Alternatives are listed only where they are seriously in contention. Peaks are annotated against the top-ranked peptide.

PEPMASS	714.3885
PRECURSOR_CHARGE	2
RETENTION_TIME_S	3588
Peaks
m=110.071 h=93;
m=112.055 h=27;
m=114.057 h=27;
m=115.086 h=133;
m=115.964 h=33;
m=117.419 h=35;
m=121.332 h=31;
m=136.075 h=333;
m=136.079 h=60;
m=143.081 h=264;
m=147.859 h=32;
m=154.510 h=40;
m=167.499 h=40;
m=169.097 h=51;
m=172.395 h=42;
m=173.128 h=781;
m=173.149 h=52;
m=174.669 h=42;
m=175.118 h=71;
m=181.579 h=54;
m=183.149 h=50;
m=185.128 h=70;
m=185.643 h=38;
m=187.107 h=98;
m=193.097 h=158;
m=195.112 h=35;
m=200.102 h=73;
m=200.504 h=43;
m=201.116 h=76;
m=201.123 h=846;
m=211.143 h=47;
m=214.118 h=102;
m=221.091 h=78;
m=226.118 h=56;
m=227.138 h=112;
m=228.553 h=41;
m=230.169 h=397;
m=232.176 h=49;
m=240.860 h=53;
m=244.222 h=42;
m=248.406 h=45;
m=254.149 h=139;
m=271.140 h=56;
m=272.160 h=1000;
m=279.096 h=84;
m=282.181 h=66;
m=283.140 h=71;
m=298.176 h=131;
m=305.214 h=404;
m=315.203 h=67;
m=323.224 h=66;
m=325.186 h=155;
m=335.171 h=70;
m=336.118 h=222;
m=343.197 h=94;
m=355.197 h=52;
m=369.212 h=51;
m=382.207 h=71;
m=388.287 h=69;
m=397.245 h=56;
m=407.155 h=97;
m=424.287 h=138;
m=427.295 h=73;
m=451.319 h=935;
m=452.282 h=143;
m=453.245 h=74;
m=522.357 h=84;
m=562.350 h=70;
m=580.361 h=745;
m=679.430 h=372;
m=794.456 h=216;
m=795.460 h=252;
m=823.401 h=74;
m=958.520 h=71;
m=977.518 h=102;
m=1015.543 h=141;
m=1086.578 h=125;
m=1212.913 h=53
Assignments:
451.319,y1
580.361,y2
679.430,y3
794.456,y4
201.123,b2
272.160,b3
343.197,b4
562.350,y2-H2O
254.149,b3-H2O
325.186,b4-H2O
453.245,b6-H2O
173.128,a2
315.203,a4
115.086,internal AA-CO
143.081,internal AA
185.128,internal LA
193.097,internal GY-CO
200.102,internal AAG
214.118,internal AAA
221.091,internal GY
271.140,internal AAAG
279.096,internal YD
336.118,internal GYD
407.155,internal AGYD
136.075,Imm-Y
305.214,cleaved tag
Putative peptide: SLAAAGYDVEK[+304.2071] (0.99)
Elemental formula: C57[13C]7H103N13[15N]2O21; Precursor error: -0.3 ppm; Bond coverage: 7 of 10; Protein's organism: Mus musculus; Precursor neutral mass: 1426.762 Da; Residues the ladder does not order: S1-L2, A5-Y7

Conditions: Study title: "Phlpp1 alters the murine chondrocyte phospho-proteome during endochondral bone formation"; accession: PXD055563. Source organism: Mus musculus. The sample: material: chondrocytes; extract: total protein (unenriched); fraction: 03. Proteins were subjected to digestion with trypsin. Measurements were performed with Orbitrap Fusion Lumos as the instrument.